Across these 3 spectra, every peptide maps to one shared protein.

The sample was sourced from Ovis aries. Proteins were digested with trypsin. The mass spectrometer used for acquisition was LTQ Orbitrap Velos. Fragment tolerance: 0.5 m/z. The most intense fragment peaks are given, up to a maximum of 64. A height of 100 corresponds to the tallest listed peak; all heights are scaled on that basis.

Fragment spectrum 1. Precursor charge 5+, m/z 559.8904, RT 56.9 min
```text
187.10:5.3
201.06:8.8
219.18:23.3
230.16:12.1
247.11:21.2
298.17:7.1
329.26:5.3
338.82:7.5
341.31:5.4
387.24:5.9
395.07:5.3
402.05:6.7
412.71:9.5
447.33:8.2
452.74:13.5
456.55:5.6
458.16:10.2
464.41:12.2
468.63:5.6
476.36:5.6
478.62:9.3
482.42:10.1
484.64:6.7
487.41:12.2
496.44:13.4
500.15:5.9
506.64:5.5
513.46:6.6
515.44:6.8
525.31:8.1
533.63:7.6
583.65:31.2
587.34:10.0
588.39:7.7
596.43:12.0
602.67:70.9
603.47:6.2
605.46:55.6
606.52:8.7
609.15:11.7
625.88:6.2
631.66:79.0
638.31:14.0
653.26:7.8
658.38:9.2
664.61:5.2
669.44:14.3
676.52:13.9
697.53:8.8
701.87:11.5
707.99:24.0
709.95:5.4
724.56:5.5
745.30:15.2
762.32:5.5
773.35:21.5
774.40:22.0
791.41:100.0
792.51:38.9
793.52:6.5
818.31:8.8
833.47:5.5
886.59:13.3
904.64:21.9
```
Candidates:
#1 VFTQEADLSGITDDHKLEVSQVVHK - very high
Peak labels: 791.41 -> b7, 631.66 -> y17+++ or b12++, 602.67 -> y16+++, 605.46 -> b5, 792.51 -> b7 M+1, 583.65 -> y15+++, 219.18 -> a2, 774.40 -> b7-NH3 or y21+++, 904.64 -> b8, 247.11 -> b2, 669.44 -> y18+++, 676.52 -> b6, 886.59 -> b8-H2O, 464.41 -> y4-H2O, 482.42 -> y4, 587.34 -> b5-H2O, 658.38 -> b6-H2O, 697.53 -> y6, 818.31 -> y14++, 606.52 -> b5 M+1, 476.36 -> b4, 709.95 -> y12++

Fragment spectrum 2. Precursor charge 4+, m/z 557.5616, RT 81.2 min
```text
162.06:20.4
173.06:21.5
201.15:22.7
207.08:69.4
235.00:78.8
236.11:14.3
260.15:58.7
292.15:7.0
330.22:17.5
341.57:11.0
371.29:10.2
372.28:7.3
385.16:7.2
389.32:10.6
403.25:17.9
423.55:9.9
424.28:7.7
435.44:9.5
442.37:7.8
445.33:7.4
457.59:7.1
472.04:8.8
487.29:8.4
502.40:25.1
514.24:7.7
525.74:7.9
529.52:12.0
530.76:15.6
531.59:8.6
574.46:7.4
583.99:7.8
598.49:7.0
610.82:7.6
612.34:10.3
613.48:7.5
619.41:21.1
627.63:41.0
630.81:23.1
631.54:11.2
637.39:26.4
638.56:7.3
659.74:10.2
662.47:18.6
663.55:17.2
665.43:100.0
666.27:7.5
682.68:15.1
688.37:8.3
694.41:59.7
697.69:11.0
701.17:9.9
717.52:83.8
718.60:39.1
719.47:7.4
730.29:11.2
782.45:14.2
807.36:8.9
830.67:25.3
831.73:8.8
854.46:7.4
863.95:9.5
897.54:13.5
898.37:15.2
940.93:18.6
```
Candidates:
#1 FSISSDYKLKDILSQLEIK - very high
Peak labels: 665.43 -> y17+++, 717.52 -> y6, 235.00 -> b2, 207.08 -> a2, 694.41 -> y18+++, 260.15 -> y2, 627.63 -> y16+++, 718.60 -> y6 M+1, 637.39 -> b6, 830.67 -> y7, 502.40 -> y4, 619.41 -> b6-H2O, 940.93 -> y16++, 330.22 -> b3-H2O, 782.45 -> b7-H2O, 389.32 -> y3, 371.29 -> y3-H2O, 435.44 -> b4, 863.95 -> b15++, 831.73 -> y7 M+1, 638.56 -> b6 M+1, 598.49 -> y15+++

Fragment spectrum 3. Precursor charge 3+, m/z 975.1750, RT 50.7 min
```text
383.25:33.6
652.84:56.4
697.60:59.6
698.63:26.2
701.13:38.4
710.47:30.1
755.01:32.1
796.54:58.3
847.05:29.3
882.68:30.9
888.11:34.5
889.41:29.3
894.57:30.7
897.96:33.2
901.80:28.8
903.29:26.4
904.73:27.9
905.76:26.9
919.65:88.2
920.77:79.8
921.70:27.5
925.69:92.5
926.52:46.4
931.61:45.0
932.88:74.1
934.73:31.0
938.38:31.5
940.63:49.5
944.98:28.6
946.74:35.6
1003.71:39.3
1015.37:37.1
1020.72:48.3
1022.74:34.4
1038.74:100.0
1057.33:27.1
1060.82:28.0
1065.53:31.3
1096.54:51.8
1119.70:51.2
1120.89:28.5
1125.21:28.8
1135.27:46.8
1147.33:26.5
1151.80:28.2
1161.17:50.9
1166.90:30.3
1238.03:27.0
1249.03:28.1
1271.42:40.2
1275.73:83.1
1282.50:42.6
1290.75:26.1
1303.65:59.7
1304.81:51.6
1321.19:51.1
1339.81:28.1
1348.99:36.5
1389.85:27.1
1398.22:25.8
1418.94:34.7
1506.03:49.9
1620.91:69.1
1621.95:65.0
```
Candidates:
#1 KVFTQEADLSGITDDHKLEVSQVVHK - very high
Peak labels: 1038.74 -> y9, 925.69 -> y8, 919.65 -> b8, 932.88 -> y25+++, 1620.91 -> b15, 1621.95 -> b15 M+1, 1303.65 -> y11, 697.60 -> y6, 796.54 -> y7, 1096.54 -> y20++, 1304.81 -> y11 M+1, 1119.70 -> b10, 1506.03 -> b14, 926.52 -> y8 M+1, 1271.42 -> b23++, 1348.99 -> y24++, 946.74 -> y17++, 1418.94 -> y12, 383.25 -> y3, 1166.90 -> y10, 1120.89 -> b10 M+1, 1151.80 -> y21-H2O++, 1339.81 -> y24-H2O++, 1060.82 -> y19++, 903.29 -> y16++, 698.63 -> y6 M+1, 1398.22 -> y25++

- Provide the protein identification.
  Serpin domain-containing protein (JEQ12_008023, A0A835ZX46).

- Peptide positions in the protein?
  FSISSDYKLKDILSQLEIK (298-316), KVFTQEADLSGITDDHKLEVSQVVHK (317-342), VFTQEADLSGITDDHKLEVSQVVHK (318-342).

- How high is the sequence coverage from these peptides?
  The coverage comes to 45 of 402 residues, or 11%.